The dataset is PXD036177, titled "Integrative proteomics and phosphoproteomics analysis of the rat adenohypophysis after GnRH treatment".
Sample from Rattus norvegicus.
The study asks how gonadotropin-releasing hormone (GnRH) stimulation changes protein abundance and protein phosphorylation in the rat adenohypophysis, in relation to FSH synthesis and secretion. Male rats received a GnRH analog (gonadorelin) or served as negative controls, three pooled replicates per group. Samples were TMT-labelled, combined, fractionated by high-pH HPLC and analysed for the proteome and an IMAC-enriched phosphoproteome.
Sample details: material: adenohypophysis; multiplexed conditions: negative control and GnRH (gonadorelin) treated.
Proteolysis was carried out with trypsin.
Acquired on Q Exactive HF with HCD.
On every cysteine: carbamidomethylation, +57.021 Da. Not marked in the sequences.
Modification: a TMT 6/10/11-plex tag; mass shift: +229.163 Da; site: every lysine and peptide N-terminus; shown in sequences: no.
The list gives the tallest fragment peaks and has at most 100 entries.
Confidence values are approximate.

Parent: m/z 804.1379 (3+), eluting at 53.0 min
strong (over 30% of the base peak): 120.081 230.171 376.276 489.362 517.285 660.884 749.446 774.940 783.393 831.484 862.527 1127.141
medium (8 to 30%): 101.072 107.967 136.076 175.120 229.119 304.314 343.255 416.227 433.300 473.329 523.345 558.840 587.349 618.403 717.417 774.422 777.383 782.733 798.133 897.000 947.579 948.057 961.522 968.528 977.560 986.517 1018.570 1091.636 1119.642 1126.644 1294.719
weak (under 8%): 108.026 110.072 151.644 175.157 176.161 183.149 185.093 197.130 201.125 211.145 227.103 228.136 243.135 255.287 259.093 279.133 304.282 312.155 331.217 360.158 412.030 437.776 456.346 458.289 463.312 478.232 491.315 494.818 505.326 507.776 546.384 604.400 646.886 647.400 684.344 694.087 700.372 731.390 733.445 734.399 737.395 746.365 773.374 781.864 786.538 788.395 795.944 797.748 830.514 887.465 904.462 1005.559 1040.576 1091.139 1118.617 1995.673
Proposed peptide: TADKIEGFLDIMEIK
Chance of being right: 0.99
Not ruled out: none close
Modifications: only the fixed ones; Chemical formula: C101[13C]12H187N20[15N]3O31S; Monoisotopic mass: 2409.3798 Da; Error: +5.0 ppm; Bonds covered: 12 of 14; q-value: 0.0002; Organism: Rattus norvegicus; Order not fixed by the main ion series: A2-D3, I5-E6
Fragment annotation: F immonium (120.081) | internal LD-CO (201.125) | internal LD (229.119) | intact tag (230.171) | internal IE (243.135) | b1 (331.217) | internal DIM (360.158) | y1 (376.276) | b4(2+) (437.776) | y2 (489.362) | b3 (517.285) | b6(2+) (558.840) | b7(2+) (587.349) | y3 (618.403) | b8(2+) (660.884) | b9(2+) (717.417) | y4 (749.446) | b10(2+) (774.940) | precursor-H2O(3+) (798.133) | b11(2+) (831.484) | y5 (862.527) | b12(2+) (897.000) | b13(2+) (961.522) | y6 (977.560) | y9 (1294.719)